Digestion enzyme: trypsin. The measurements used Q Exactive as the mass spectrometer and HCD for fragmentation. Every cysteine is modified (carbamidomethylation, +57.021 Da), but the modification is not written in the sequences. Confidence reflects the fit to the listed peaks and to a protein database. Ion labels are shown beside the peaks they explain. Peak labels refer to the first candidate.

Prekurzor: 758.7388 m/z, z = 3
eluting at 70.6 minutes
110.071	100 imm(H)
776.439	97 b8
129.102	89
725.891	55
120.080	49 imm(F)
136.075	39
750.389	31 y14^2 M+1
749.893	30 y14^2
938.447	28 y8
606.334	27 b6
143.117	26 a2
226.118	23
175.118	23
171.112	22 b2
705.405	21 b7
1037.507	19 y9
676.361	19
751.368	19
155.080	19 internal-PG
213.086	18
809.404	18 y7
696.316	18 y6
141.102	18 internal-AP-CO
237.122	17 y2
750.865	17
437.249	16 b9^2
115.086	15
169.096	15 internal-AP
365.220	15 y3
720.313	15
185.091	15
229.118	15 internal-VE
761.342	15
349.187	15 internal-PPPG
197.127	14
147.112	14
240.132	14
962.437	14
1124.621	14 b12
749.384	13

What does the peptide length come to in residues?
The peptide has 22 residues.

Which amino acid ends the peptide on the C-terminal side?
Alanine (A)

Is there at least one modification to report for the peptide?
No modifications to list.

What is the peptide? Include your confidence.
AVVAQHVAPPPGIVEIDSEKFA
Confidence: almost certain

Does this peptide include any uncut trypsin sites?
1, namely after K20.

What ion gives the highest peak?
The identity of the m/z 110.071 peak is imm(H): the immonium ion of histidine.

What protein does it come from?
AT-rich interactive domain-containing protein 2 (ARID2, Q68CP9), residues 503 to 524.